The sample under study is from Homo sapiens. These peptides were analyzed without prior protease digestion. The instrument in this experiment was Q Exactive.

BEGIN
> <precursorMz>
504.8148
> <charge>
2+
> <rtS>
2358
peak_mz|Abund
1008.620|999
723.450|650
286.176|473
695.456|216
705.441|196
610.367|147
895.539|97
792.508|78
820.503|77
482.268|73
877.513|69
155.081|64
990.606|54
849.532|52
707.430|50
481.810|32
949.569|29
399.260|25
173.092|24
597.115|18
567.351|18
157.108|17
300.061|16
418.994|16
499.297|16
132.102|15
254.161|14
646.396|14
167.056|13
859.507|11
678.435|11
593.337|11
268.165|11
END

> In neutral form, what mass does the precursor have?
That works out to 1007.615 Da: (m/z − 1.00728) × 2.

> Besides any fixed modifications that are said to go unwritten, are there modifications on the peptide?
None to report.

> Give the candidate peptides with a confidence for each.
RPLDKLPGL
ID confidence: firm

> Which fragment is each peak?
132.102 → y1
286.176 → y3
399.260 → y4
254.161 → b2
482.268 → b4
610.367 → b5
723.450 → b6
820.503 → b7
268.165 → y3-H2O
593.337 → b5-NH3
705.441 → b6-H2O
859.507 → b8-H2O
695.456 → a6
792.508 → a7
1008.620 → parent
155.081 → int. PG
567.351 → int. PLDKL

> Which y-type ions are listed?
y1, y3 and y4.

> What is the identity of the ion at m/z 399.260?
The m/z 399.260 peak is y4, meaning the last 4 residues (LPGL), charge 1+.